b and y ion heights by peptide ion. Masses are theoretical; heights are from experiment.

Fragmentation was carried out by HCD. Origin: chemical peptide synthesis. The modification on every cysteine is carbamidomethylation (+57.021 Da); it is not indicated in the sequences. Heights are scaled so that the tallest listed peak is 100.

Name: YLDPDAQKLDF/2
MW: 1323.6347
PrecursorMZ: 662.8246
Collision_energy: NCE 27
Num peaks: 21
166.086 14 y1
277.155 50 b2
281.113 15 y2
392.182 62 b3
394.197 2 y3
467.237 46 y8++
522.292 17 y4
524.751 20 y9++
580.285 6 b10++
604.261 2 b5
650.351 9 y5
675.298 3 b6
721.388 12 y6
803.357 5 b7
836.415 11 y7
931.452 3 b8
933.468 100 y8
1044.536 7 b9
1048.495 54 y9
1159.563 6 b10
1161.579 5 y10

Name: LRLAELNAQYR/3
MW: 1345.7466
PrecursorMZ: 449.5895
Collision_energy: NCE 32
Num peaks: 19
175.119 21 y1
227.660 2 b4++
269.143 2 y4++
270.192 12 b2
292.182 5 b5++
338.182 48 y2
348.724 1 b6++
383.277 10 b3
441.264 3 b8++
454.314 30 b4
466.241 35 y3
537.278 51 y4
539.288 1 y9++
583.356 100 b5
651.321 34 y5
696.440 18 b6
764.405 3 y6
810.483 10 b7
881.520 2 b8

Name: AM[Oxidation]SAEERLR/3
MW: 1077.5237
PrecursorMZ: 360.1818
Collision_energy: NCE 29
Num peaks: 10
175.119 16 y1
219.080 4 b2
222.656 9 y3++
287.177 32 y4++
288.203 5 y2
351.698 9 y5++
387.217 23 y6++
430.733 100 y7++
504.251 14 y8++
702.389 2 y5

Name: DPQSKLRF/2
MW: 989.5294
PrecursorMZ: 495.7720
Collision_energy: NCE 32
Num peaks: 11
213.087 4 b2
322.187 3 y2
341.146 3 b3
389.732 5 y6++
413.233 3 b7++
428.178 2 b4
435.271 8 y3
438.259 100 y7++
563.366 8 y4
650.398 44 y5
778.457 20 y6